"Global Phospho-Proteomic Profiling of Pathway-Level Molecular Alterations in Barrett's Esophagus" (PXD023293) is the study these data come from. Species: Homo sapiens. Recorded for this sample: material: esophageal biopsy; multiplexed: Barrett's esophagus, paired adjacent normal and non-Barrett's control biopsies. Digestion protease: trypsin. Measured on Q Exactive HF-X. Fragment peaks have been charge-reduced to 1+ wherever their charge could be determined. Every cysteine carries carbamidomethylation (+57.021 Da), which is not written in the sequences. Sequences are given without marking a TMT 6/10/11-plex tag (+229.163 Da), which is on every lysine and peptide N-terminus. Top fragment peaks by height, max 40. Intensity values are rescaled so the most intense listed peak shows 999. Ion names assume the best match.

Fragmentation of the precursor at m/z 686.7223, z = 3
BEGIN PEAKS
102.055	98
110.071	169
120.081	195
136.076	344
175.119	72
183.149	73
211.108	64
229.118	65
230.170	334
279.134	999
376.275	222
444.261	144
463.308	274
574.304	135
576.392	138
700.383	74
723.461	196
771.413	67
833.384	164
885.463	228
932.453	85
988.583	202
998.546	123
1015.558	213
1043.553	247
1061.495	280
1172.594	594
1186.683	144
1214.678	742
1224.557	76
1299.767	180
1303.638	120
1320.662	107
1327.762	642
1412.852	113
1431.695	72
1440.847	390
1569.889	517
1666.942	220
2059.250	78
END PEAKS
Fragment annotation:
- 279.134: y2 +PY
- 988.583: b5
- 1214.678: b7 +PE
- 1327.762: b8 +L
- 1440.847: b9 +L
- 1569.889: b10 +E
- 1666.942: b11 +P
- 1186.683: a7
- 1299.767: a8
- 1412.852: a9
- 102.055: immonium E
- 136.076: immonium Y
- 230.170: cleaved tag
Candidate: TNGKEPELLEPIPY
Confidence in the match: confident, 99%
Calculated monoisotopic mass: 2057.1451 Da; Intensity explained: 54%; Cleavages seen: 7 of 13; Protein's organism: Homo sapiens; Observed mass: 2057.145 Da